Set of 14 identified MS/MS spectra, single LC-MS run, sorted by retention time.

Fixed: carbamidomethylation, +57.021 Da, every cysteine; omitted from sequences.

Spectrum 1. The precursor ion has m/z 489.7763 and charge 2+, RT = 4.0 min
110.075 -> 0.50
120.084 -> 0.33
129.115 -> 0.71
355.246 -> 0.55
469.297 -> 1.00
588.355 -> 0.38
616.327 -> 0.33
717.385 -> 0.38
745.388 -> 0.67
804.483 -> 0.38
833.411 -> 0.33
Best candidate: RVVNFESK
Confidence: 0.90
Precursor mass error: +8.8 ppm | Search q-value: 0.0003 | Residues the ladder does not order: R1-V3, F5-E6, S7-K8
Peak identities: a(1) 129.12; b(3) 355.25; b(4) 469.30; b(6) 745.39

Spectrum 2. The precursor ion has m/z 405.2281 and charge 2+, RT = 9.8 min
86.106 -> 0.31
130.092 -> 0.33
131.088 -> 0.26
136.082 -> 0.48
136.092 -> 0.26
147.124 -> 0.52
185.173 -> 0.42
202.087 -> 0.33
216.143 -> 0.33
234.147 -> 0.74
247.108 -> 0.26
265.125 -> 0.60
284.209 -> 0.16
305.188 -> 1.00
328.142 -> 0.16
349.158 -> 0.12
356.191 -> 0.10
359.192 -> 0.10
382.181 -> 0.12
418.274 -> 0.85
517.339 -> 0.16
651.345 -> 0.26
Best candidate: EYVIASK
Confidence: 0.98
Precursor mass error: +10.6 ppm | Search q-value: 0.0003 | Residues the ladder does not order: E1-Y2, S6-K7
Peak identities: y(2) 234.15; y(3) 305.19; y(4) 418.27; y(5) 517.34

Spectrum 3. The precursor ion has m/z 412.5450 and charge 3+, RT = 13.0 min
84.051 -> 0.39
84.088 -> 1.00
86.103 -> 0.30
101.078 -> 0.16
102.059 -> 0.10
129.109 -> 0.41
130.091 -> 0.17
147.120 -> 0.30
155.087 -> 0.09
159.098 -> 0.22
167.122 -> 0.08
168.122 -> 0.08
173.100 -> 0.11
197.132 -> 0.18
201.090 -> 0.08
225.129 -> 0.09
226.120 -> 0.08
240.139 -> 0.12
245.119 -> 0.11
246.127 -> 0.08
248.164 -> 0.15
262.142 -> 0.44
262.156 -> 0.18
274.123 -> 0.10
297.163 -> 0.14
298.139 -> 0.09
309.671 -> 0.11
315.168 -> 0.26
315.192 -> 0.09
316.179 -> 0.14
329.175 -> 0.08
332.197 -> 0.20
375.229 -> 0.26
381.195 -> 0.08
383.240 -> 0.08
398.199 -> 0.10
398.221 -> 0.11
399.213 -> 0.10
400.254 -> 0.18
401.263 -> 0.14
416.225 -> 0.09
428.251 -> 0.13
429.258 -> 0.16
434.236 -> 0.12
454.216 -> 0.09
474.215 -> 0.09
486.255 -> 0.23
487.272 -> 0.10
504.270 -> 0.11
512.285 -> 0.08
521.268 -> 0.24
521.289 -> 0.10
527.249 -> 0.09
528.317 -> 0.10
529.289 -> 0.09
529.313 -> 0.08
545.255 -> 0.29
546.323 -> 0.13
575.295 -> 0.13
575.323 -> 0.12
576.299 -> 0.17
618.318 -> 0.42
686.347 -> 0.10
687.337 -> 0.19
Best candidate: EKVFNENLDK
Confidence: 0.85
Precursor mass error: -5.0 ppm | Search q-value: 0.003 | Residues the ladder does not order: E1-N5, E6-N7
Peak identities: b(2)-18 240.14; y(2)-17 245.12; y(2) 262.14; b(5)^2 309.67; y(3) 375.23; b(9)^2 545.26; b(5) 618.32

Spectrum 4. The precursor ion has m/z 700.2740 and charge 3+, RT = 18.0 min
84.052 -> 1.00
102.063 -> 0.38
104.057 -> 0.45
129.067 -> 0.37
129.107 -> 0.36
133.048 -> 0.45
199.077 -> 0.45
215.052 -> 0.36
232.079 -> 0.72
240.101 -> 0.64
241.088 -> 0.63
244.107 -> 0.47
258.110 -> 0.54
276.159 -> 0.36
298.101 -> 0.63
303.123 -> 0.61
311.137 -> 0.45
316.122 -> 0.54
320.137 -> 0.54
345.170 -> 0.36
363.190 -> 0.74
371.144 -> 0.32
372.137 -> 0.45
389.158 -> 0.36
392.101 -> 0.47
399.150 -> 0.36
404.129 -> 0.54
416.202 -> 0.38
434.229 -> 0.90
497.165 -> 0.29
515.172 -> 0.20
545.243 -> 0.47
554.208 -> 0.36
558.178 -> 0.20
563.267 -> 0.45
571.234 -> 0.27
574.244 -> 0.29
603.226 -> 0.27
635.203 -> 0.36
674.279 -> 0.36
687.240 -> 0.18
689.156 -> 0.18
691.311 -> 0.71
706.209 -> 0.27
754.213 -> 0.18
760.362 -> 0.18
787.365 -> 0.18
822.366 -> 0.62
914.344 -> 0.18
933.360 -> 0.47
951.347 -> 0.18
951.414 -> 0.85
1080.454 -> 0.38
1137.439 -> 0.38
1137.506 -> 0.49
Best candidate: ACACNEQQGEEMQEASEK
Confidence: 0.90
Precursor mass error: -1.7 ppm | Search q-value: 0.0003 | Residues the ladder does not order: A1-C2, A3-G9, M12-Q13, E17-K18
Peak identities: b(2) 232.08; y(2) 276.16; y(3) 363.19; internal CNE 404.13; y(4) 434.23; y(5) 563.27; y(7) 822.37; y(8) 951.41; y(9) 1080.45

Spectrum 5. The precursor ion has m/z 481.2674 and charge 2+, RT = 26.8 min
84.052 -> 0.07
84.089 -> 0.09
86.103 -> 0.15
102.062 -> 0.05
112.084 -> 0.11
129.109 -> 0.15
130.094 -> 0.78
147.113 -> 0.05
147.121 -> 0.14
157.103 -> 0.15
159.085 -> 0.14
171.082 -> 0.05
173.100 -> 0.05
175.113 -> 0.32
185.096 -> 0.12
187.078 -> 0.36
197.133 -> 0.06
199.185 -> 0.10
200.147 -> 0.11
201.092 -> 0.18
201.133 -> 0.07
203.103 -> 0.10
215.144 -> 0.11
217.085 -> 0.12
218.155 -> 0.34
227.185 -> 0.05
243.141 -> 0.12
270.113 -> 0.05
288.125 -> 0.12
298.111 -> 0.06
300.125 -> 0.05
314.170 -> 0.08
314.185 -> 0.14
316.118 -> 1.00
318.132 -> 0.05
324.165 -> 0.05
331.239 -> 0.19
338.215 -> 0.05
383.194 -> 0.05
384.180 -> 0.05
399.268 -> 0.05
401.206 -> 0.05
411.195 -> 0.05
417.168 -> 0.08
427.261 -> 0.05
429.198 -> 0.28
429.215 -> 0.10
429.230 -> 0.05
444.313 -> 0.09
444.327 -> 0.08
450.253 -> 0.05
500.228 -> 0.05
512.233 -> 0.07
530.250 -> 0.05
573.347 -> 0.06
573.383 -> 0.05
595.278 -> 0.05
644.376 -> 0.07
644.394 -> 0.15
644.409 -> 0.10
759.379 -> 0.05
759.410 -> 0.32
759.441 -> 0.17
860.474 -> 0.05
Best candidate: TTDAELIAK
Confidence: 0.90
Precursor mass error: +7.8 ppm | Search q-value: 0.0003 | Residues the ladder does not order: A4-E5, I7-A8
Peak identities: y(1) 147.11; b(2) 203.10; y(6)-17^2 314.19; b(3) 318.13; y(3) 331.24; y(4) 444.31; y(6) 644.39; y(7) 759.41; y(8) 860.47

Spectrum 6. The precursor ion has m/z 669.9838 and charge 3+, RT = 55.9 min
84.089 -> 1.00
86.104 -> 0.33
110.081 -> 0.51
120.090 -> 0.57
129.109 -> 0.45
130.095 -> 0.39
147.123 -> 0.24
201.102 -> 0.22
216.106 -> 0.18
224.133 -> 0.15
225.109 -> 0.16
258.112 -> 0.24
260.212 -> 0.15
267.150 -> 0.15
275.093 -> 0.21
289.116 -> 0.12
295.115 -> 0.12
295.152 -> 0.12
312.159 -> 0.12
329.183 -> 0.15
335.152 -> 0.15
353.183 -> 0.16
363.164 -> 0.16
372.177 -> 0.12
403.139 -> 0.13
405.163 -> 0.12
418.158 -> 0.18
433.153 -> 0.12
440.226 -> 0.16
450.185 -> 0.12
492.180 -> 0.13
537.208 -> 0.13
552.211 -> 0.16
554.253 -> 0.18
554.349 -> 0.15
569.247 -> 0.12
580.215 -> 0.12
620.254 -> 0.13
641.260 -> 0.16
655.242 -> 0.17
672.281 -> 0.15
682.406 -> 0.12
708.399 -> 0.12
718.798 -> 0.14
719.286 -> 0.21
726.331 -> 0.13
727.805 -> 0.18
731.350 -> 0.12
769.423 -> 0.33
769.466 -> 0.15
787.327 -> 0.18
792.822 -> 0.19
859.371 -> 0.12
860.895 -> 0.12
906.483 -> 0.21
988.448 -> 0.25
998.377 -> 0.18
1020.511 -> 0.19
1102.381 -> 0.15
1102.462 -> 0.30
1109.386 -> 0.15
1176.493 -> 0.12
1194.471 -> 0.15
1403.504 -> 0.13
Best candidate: KAEQNCQENHSQFFIK
Confidence: 0.90
Precursor mass error: +1.3 ppm | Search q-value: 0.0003 | Residues the ladder does not order: K1-E3, Q4-Q7, F13-K16
Peak identities: b(3)-17 312.16; b(3) 329.18; internal SQF 363.16; internal QNC 403.14; b(5)-17 554.25; b(10)^2 620.25; y(5) 682.41; b(12)-18^2 718.80; b(12)-17^2 719.29; b(12)^2 727.81; y(6) 769.42; b(13)-17^2 792.82; b(7) 859.37; y(7) 906.48; y(8) 1020.51; b(9) 1102.46

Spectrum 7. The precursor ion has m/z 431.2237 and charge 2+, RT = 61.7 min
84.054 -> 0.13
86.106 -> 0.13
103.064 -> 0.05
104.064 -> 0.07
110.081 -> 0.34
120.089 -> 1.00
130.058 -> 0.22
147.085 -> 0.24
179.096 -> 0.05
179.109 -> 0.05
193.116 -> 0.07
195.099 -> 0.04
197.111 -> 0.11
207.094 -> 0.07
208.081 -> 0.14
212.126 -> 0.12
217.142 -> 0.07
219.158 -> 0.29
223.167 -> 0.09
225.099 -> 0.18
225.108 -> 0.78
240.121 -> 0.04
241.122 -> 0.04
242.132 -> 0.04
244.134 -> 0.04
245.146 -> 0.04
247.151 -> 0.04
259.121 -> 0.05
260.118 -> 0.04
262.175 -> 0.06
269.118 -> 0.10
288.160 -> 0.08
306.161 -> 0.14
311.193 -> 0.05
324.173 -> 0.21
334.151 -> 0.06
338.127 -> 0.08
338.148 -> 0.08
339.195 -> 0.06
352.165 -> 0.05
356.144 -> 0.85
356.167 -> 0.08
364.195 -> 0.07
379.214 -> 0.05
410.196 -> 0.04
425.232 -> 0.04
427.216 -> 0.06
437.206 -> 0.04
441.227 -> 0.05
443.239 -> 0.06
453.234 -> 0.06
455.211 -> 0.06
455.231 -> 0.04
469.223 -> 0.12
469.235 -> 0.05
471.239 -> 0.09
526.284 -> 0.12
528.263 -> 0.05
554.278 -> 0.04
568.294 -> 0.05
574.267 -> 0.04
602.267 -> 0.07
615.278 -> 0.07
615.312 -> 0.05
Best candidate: FVSHMLQ
Confidence: 0.90
Precursor mass error: +13.2 ppm | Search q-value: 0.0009 | Residues the ladder does not order: F1-S3, L6-Q7
Peak identities: a(4) 443.24; b(4) 471.24; y(4) 528.26; b(5) 602.27

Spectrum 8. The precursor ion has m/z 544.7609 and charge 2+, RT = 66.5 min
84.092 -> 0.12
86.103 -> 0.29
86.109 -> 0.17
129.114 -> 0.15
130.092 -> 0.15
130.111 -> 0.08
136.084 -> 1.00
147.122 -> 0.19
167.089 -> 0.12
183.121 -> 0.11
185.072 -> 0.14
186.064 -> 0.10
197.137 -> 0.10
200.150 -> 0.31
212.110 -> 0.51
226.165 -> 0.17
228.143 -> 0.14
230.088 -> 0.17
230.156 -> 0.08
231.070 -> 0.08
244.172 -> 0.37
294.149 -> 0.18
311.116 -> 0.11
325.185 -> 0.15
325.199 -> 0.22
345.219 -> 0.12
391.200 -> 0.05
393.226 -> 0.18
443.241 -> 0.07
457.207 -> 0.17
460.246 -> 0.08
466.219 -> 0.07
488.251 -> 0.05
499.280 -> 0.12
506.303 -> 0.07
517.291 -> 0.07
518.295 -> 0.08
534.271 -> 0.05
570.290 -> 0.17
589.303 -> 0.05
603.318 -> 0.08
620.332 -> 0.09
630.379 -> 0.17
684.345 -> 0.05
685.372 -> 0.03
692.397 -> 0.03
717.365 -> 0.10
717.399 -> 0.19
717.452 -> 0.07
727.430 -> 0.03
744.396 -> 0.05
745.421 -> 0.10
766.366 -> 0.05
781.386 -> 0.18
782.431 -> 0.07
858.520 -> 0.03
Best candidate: SGYPNIYM(ox)K
Confidence: 0.90
Precursor mass error: +5.9 ppm | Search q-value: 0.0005 | Residues the ladder does not order: S1-Y3, M8-K9
Peak identities: y(2) 294.15; y(6)^2 391.20; y(3) 457.21; y(4) 570.29; y(5) 684.35; y(6) 781.39

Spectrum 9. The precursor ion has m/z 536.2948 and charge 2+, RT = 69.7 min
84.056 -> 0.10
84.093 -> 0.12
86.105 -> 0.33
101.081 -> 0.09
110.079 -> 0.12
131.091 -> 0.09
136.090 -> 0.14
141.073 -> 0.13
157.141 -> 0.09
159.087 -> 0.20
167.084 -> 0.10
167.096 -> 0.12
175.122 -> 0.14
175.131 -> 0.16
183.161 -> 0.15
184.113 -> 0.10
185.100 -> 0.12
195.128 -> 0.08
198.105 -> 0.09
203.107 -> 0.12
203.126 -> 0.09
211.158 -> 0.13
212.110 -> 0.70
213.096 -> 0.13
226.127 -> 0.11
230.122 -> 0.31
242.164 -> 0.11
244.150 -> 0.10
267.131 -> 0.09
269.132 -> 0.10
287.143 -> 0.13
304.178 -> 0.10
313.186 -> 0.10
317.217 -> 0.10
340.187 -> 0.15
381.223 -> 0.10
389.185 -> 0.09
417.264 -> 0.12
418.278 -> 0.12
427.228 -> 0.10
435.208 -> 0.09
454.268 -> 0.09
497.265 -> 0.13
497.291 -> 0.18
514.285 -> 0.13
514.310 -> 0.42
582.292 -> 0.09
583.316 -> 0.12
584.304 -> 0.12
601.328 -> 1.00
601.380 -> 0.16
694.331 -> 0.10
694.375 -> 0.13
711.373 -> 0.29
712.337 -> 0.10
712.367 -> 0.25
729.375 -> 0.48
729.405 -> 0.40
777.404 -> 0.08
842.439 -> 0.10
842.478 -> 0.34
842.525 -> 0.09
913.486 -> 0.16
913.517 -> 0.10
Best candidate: ASALQSPLER
Confidence: 0.99
Precursor mass error: +2.8 ppm | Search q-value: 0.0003 | Residues the ladder does not order: A1-S2, P7-E9
Peak identities: y(1) 175.12; internal PLE 340.19; y(4)-17 497.27; y(4) 514.31; y(5)-18 583.32; y(5)-17 584.30; y(5) 601.33; y(6)-18 711.37; y(6)-17 712.37; y(6) 729.38; y(7) 842.48; y(8) 913.52

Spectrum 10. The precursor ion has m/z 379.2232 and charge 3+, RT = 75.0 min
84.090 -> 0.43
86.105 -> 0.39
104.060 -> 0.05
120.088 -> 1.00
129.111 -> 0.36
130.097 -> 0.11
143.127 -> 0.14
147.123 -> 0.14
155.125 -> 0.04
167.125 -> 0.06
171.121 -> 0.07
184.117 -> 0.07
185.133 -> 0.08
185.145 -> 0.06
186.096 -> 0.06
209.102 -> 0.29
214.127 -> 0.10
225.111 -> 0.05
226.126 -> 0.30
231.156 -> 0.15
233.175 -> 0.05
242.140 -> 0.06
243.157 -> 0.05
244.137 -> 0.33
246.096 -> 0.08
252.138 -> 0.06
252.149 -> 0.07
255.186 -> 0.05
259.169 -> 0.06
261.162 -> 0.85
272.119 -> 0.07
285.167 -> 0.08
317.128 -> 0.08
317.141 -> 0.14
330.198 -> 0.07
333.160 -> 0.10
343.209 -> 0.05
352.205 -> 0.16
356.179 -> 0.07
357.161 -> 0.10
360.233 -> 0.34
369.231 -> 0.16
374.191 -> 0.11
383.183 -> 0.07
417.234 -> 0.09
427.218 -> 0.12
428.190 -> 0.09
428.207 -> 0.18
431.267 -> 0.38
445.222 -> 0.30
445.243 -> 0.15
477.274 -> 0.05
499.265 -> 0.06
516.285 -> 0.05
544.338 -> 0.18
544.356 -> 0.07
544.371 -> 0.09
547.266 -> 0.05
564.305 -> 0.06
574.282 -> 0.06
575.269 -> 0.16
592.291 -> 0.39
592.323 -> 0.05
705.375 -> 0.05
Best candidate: KMNAFLAVNK
Confidence: 0.90
Precursor mass error: +22.7 ppm | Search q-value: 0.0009 | Residues the ladder does not order: K1-N3, A7-K10
Peak identities: internal MNA 317.13; b(3)-18 356.18; b(3)-17 357.16; b(3) 374.19; b(4)-18 427.22; b(4)-17 428.19; y(4) 431.27; b(4) 445.22; y(5) 544.34; b(5)-18 574.28; b(5)-17 575.27; b(5) 592.29; b(6) 705.38

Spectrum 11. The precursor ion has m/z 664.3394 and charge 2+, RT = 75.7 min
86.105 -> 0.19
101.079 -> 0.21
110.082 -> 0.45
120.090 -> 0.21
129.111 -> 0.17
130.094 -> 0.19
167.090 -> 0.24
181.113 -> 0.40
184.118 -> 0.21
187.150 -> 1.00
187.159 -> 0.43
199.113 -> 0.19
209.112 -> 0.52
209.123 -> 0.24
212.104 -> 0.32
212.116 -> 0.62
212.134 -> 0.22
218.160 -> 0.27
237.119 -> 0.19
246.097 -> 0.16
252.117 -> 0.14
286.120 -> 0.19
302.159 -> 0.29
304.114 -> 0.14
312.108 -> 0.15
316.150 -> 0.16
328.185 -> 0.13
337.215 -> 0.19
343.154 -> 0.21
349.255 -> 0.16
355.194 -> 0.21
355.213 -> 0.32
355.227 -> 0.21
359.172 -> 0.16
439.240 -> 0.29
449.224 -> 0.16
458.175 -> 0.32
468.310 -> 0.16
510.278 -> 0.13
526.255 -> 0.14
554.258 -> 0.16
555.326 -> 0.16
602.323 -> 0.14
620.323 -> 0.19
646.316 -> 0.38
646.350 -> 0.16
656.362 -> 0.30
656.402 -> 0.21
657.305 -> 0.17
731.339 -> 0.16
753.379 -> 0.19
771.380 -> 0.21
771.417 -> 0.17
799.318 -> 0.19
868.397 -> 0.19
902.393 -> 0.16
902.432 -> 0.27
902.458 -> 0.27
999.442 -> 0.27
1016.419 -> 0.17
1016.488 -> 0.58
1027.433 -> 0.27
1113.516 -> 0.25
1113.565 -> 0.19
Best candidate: TLPNMDTSLHAK
Confidence: 0.90
Precursor mass error: +3.1 ppm | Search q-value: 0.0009 | Residues the ladder does not order: T1-L2, M5-D6, S8-L9, H10-K12
Peak identities: y(3) 355.21; y(5) 555.33; y(6) 656.36; y(7)-18 753.38; y(8) 902.43; y(9)-17 999.44; y(9) 1016.49; y(10) 1113.52

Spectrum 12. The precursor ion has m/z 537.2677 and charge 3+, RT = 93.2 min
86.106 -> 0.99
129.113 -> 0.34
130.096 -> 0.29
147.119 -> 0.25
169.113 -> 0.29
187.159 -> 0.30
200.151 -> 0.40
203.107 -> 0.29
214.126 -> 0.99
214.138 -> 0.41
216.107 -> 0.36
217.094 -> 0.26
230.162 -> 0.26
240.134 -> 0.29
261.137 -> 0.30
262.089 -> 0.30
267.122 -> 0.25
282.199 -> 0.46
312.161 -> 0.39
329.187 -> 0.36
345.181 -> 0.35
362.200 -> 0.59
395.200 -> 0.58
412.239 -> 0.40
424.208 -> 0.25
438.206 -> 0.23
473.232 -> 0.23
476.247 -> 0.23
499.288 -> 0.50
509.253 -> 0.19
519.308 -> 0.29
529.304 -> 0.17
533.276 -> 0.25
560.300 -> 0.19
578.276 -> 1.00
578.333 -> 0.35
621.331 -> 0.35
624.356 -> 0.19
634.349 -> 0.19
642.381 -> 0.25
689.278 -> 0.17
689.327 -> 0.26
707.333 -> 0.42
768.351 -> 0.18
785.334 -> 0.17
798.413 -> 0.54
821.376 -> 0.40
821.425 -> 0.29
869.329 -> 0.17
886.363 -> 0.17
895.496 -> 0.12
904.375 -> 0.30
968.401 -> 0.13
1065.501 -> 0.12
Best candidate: VNITTLM(ox)NESENTK
Confidence: 0.90
Precursor mass error: +9.2 ppm | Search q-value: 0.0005 | Residues the ladder does not order: V1-T5, S10-E11, N12-K14
Peak identities: y(3)-17 345.18; y(3) 362.20; y(4)-18 473.23; b(5) 529.30; y(5) 578.28; b(6) 642.38; y(6) 707.33; y(7) 821.38; y(8) 968.40

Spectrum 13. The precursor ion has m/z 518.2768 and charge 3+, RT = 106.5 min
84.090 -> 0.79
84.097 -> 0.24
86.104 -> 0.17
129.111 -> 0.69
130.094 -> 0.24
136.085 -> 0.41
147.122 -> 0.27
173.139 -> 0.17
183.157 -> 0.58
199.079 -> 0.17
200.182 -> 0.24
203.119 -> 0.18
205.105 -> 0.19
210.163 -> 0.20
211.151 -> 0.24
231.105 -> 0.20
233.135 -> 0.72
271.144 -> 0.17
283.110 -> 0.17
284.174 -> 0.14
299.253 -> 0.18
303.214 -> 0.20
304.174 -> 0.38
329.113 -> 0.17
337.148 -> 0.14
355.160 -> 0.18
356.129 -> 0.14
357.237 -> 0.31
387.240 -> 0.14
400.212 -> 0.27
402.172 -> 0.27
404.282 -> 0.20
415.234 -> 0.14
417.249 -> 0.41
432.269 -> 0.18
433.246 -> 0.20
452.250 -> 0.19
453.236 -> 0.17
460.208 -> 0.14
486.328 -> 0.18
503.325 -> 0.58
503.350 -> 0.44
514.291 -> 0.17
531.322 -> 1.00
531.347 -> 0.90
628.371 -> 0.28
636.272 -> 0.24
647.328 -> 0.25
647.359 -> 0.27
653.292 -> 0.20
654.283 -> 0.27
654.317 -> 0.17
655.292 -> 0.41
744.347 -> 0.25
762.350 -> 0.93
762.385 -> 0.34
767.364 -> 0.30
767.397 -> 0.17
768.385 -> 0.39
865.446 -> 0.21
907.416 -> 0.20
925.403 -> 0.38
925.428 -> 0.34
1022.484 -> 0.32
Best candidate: KVFGVPYDTENGVK
Confidence: 0.90
Precursor mass error: +9.8 ppm | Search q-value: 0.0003 | Residues the ladder does not order: K1-V5, T9-E10, N11-G12, V13-K14
Peak identities: b(2)-18 210.16; y(4)-17 400.21; b(4)-17 415.23; y(4) 417.25; b(5)-17 514.29; b(5) 531.32; b(6) 628.37; y(6) 647.33; b(12)^2 654.32; y(7)-18 744.35; y(7) 762.35; y(8)-18 907.42; y(8) 925.43; y(9) 1022.48

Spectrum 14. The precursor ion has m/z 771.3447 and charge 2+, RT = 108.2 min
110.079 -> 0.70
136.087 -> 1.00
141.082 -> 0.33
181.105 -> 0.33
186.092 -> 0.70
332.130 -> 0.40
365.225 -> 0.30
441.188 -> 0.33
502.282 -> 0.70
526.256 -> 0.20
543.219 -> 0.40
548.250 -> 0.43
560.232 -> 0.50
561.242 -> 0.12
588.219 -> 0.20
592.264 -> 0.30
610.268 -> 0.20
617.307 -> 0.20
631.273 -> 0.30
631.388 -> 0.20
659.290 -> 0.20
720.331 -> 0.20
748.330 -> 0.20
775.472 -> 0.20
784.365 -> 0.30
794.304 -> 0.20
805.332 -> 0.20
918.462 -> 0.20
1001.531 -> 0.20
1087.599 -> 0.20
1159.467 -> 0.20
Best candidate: ANYQM(ox)IGMDHFAK
Confidence: 0.90
Precursor mass error: -3.5 ppm | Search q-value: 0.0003 | Residues the ladder does not order: A1-N2, Y3-M5, I6-G7, F11-K13
Peak identities: b(2) 186.09; b(3)-17 332.13; y(3) 365.23; y(4) 502.28; y(5) 617.31; y(6) 748.33; y(8) 918.46; b(10)-18 1159.47

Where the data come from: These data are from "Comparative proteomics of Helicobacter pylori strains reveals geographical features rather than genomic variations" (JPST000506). The study profiles the whole proteomes of 7 Helicobacter pylori strains by LC-MS/MS. It searches the data against a non-redundant tryptic peptide database built from 52 sequenced H. pylori genomes, so that strains without a sequenced genome can also be analysed. Strains are clustered by proteome profile and compared with genome-based clustering, and phosphorylation sites are identified. Sample details: organism: Helicobacter pylori. Proteins were subjected to digestion with trypsin.